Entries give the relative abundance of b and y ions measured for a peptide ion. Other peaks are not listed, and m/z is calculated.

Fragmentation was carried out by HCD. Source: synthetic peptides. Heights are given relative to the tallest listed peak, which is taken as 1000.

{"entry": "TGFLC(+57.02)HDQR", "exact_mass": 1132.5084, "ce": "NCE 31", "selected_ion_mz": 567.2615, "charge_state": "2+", "peak_list": [[159.08, 127, "b2"], [175.12, 101, "y1"], [303.18, 1000, "y2"], [306.14, 461, "b3"], [358.15, 188, "y5 2+"], [414.69, 203, "y6 2+"], [418.20, 162, "y3"], [419.23, 71, "b4"], [488.23, 323, "y7 2+"], [516.74, 280, "y8 2+"], [555.26, 411, "y4"], [715.29, 820, "y5"], [828.38, 487, "y6"], [831.35, 335, "b7"], [959.40, 14, "b8"], [975.45, 106, "y7"], [1032.47, 22, "y8"]]}

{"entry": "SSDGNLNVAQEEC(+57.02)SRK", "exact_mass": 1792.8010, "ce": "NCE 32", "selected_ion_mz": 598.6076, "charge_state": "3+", "peak_list": [[147.11, 221, "y1"], [175.07, 654, "b2"], [290.10, 48, "b3"], [390.25, 89, "y3"], [404.68, 61, "y6 2+"], [468.71, 132, "y7 2+"], [504.23, 446, "y8 2+"], [550.28, 280, "y4"], [553.77, 271, "y9 2+"], [610.79, 840, "y10 2+"], [667.33, 669, "y11 2+"], [679.32, 333, "y5"], [724.35, 254, "y12 2+"], [752.86, 788, "y13 2+"], [787.36, 71, "b8"], [808.36, 523, "y6"], [810.38, 1000, "y14 2+"], [853.89, 214, "y15 2+"], [936.42, 532, "y7"], [1007.46, 998, "y8"], [1106.53, 280, "y9"], [1220.57, 153, "y10"]]}

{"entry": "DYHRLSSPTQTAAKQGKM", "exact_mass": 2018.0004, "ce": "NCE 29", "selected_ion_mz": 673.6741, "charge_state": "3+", "peak_list": [[150.06, 93, "y1"], [278.15, 40, "y2"], [279.10, 14, "b2"], [335.17, 42, "y3"], [343.17, 12, "b5 2+"], [367.20, 33, "y7 2+"], [386.69, 40, "b6 2+"], [416.16, 35, "b3"], [417.73, 59, "y8 2+"], [430.21, 88, "b7 2+"], [463.23, 50, "y4"], [478.73, 39, "b8 2+"], [481.76, 72, "y9 2+"], [529.26, 200, "b9 2+"], [580.81, 161, "y11 2+"], [591.33, 64, "y5"], [593.29, 256, "b10 2+"], [624.32, 1000, "y12 2+"], [643.81, 200, "b11 2+"], [662.37, 297, "y6"], [679.33, 70, "b12 2+"], [714.85, 52, "b13 2+"], [733.40, 193, "y7"], [772.37, 94, "b6"], [778.89, 28, "b14 2+"], [802.43, 50, "y15 2+"], [834.45, 248, "y8"], [842.92, 40, "b15 2+"], [859.41, 142, "b7"], [870.96, 35, "y16 2+"], [935.48, 59, "b17 2+"], [962.51, 58, "y9"], [1057.51, 70, "b9"], [1063.56, 31, "y10"], [1160.61, 12, "y11"], [1185.56, 22, "b10"]]}

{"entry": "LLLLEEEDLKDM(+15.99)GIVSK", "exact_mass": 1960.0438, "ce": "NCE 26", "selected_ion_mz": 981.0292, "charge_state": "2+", "peak_list": [[147.11, 123, "y1"], [227.18, 991, "b2"], [234.14, 735, "y2"], [333.21, 583, "y3"], [340.26, 1000, "b3"], [446.30, 43, "y4"], [453.34, 189, "b4"], [503.32, 193, "y5"], [582.39, 210, "b5"], [625.82, 26, "y11 2+"], [650.35, 302, "y6"], [690.34, 64, "y12 2+"], [711.43, 102, "b6"], [754.86, 171, "y13 2+"], [758.38, 104, "b13 2+"], [765.38, 295, "y7"], [811.40, 513, "y14 2+"], [814.93, 41, "b14 2+"], [840.47, 98, "b7"], [867.95, 596, "y15 2+"], [893.48, 285, "y8"], [924.49, 115, "y16 2+"], [955.50, 331, "b8"], [1006.56, 233, "y9"], [1068.58, 179, "b9"], [1121.59, 241, "y10"], [1196.68, 65, "b10"], [1250.63, 270, "y11"], [1311.70, 218, "b11"], [1379.67, 320, "y12"], [1458.74, 59, "b12"], [1508.71, 409, "y13"], [1515.76, 44, "b13"], [1621.80, 137, "y14"], [1628.85, 123, "b14"], [1727.91, 150, "b15"], [1734.88, 42, "y15"], [1814.95, 26, "b16"]]}

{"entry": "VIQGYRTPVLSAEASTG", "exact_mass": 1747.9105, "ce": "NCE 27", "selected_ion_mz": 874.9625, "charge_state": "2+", "peak_list": [[177.09, 227, "y2"], [213.16, 208, "b2"], [264.12, 186, "y3"], [335.16, 77, "y4"], [341.22, 228, "b3"], [398.24, 52, "b4"], [458.26, 56, "b8 2+"], [464.20, 92, "y5"], [507.79, 125, "b9 2+"], [535.24, 71, "y6"], [561.30, 36, "b5"], [564.33, 224, "b10 2+"], [607.85, 353, "b11 2+"], [622.27, 81, "y7"], [643.37, 254, "b12 2+"], [707.89, 900, "b13 2+"], [717.40, 184, "b6"], [735.35, 46, "y8"], [743.41, 349, "b14 2+"], [786.92, 170, "b15 2+"], [818.45, 328, "b7"], [915.50, 161, "b8"], [931.47, 57, "y10"], [1014.57, 675, "b9"], [1127.66, 1000, "b10"], [1188.62, 74, "y12"], [1214.69, 434, "b11"], [1285.73, 413, "b12"], [1351.69, 42, "y13"], [1408.71, 143, "y14"], [1414.77, 558, "b13"], [1485.81, 433, "b14"], [1536.77, 53, "y15"], [1572.84, 45, "b15"]]}

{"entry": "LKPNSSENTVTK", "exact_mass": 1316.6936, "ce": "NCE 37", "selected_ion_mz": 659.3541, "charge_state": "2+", "peak_list": [[147.11, 177, "y1"], [242.19, 223, "b2"], [248.16, 421, "y2"], [339.24, 10, "b3"], [347.23, 92, "y3"], [448.28, 109, "y4"], [490.24, 6, "y9 2+"], [538.76, 481, "y10 2+"], [562.32, 193, "y5"], [602.81, 137, "y11 2+"], [691.36, 122, "y6"], [756.39, 12, "b7"], [778.39, 167, "y7"], [865.43, 452, "y8"], [870.43, 17, "b8"], [971.48, 21, "b9"], [979.47, 439, "y9"], [1070.55, 10, "b10"], [1076.52, 1000, "y10"]]}

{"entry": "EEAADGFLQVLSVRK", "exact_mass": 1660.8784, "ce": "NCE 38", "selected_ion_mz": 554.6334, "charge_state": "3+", "peak_list": [[147.11, 257, "y1"], [259.09, 178, "b2"], [301.70, 46, "y5 2+"], [303.21, 138, "y2"], [330.13, 43, "b3"], [402.28, 121, "y3"], [415.27, 58, "y7 2+"], [471.81, 185, "y8 2+"], [489.31, 653, "y4"], [545.34, 46, "y9 2+"], [573.22, 51, "b6"], [573.85, 213, "y10 2+"], [602.40, 1000, "y5"], [631.37, 188, "y11 2+"], [666.89, 85, "y12 2+"], [701.47, 940, "y6"], [829.53, 875, "y7"], [942.61, 427, "y8"], [1089.68, 41, "y9"], [1146.70, 61, "y10"], [1261.73, 61, "y11"]]}